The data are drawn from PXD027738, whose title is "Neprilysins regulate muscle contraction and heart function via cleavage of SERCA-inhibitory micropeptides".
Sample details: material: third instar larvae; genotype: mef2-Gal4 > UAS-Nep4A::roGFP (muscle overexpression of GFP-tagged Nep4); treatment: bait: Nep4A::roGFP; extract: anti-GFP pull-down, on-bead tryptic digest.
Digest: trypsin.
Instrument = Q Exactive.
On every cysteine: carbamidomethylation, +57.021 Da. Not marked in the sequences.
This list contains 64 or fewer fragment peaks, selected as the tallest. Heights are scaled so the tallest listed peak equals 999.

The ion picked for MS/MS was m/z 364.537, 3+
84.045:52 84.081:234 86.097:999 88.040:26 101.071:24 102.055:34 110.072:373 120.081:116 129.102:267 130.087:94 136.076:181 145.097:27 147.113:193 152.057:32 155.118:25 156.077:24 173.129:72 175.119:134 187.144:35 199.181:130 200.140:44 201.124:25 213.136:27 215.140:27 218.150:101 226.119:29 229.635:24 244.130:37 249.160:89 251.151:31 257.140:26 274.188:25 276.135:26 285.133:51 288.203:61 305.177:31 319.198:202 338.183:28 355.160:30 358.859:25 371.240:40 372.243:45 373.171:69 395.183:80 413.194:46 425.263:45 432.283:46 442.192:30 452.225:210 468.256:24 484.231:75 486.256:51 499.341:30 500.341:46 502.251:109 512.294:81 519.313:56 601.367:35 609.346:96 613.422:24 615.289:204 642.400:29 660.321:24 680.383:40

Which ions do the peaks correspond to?
147.113: y1 +K; 218.150: y2 +A; 319.198: y3 +T; 432.283: y4 +I; 519.313: y5 +S; 244.130: b2 +DK; 373.171: b3 +E; 486.256: b4 +L; 660.321: b6 +SS; 129.102: y1-H2O; 130.087: y1-NH3; 200.140: y2-H2O; 201.124: y2-NH3; 226.119: b2-H2O; 355.160: b3-H2O; 88.040: a1; 358.859: precursor-NH3^3; 84.045: imm E-H2O; 84.081: imm K-NH3; 86.097: imm L/I; 102.055: imm E

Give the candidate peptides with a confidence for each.
DKELSSITAK, firm

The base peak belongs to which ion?
That peak, m/z 86.097, is imm L/I: the immonium ion of leucine or isoleucine.

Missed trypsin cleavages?
1 found, after K2.